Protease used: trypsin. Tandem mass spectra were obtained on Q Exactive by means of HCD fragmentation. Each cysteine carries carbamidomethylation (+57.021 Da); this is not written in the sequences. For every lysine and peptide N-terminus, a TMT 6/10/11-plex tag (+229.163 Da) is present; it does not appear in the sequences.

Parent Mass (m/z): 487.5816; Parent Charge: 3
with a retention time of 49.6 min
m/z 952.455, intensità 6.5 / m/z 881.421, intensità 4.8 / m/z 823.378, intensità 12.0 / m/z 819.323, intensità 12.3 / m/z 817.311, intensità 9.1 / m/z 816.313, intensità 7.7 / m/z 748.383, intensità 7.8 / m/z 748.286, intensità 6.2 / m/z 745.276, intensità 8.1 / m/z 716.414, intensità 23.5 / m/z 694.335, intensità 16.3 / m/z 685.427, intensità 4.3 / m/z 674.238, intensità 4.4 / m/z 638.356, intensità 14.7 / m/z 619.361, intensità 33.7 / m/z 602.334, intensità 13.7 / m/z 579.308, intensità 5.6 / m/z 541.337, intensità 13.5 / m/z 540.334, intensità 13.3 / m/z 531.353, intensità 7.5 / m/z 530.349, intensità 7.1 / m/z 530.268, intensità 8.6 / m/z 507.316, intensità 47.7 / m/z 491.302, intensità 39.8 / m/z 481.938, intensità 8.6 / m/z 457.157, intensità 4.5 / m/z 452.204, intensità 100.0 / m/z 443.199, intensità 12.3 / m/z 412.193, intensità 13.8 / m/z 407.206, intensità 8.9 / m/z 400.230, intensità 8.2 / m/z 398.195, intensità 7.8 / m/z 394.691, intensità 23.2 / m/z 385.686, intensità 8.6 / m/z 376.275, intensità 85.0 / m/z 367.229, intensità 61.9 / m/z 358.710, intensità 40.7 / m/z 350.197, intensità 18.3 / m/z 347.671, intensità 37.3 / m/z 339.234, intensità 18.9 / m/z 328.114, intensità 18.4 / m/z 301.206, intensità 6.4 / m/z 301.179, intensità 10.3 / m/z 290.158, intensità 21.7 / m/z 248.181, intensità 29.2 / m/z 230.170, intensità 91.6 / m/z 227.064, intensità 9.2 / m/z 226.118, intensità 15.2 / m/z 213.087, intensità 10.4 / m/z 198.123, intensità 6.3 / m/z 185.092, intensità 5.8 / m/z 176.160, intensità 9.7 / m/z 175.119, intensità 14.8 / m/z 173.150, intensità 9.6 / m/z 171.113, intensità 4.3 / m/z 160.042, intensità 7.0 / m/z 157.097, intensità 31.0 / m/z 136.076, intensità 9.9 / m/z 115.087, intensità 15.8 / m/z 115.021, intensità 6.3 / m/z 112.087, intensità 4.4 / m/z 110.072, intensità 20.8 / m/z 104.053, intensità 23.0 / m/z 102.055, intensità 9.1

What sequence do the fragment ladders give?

The precursor, m/z 487.5816 with charge state 3+, has neutral mass 1459.723 Da.

y-ion ladder, read starting at the C-terminus, from H2O plus a proton (19.018):
y1 376.275: +357.257 = K(+229.16)
y2 507.316: +131.041 = M
y3 638.356: +131.040 = M
Last y ion to MH+: 822.37 = a stretch that the mass alone does not identify

b ions in order from the N-terminus, measured from a proton (1.007):
b1 367.229: +366.222 = H with the terminal +229.16
b3 579.308: +212.079 = possibly D + P
b4 694.335: +115.027 = D
b5 823.378: +129.043 = E
Spacing between the final b ion and MH+ minus water: 619.34 = a stretch that the mass alone does not identify

Combined: H<212.079>DEMMK. These steps give only the mass of each gap.

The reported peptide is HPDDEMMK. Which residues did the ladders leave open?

- PD: calculated 212.080, observed 212.079
Peptide mass: 1459.721 Da (calculated).

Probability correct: 99%
Explained peaks: 102.06 -> Imm-E, 104.05 -> Imm-M, 110.07 -> Imm-H, 230.17 -> tag ion, 290.16 -> b3++, 328.11 -> int PDD, 339.23 -> a1, 347.67 -> b4++, 367.23 -> b1, 376.28 -> y1, 412.19 -> b5++, 457.16 -> int PDDE, 507.32 -> y2, 579.31 -> b3, 638.36 -> y3, 694.34 -> b4, 823.38 -> b5